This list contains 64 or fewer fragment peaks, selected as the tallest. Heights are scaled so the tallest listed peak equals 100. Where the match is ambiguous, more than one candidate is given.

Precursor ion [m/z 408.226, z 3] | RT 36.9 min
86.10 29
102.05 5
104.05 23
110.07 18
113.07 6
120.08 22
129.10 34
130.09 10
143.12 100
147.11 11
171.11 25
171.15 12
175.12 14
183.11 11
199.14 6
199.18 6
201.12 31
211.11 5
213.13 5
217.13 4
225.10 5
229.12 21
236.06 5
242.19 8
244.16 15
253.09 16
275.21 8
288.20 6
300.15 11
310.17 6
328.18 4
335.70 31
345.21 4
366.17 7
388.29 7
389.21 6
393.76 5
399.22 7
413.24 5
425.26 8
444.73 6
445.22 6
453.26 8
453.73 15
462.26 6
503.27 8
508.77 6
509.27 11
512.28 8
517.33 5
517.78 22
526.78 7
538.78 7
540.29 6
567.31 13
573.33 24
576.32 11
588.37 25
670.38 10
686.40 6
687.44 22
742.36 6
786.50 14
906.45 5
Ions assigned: no assignments
Proposed peptide: no confident match
Precursor neutral mass: 1221.656 Da

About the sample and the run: Taxonomy: Nitrospira moscoviensis. Enzymatic digestion was performed using trypsin. Spectra were acquired on Q Exactive.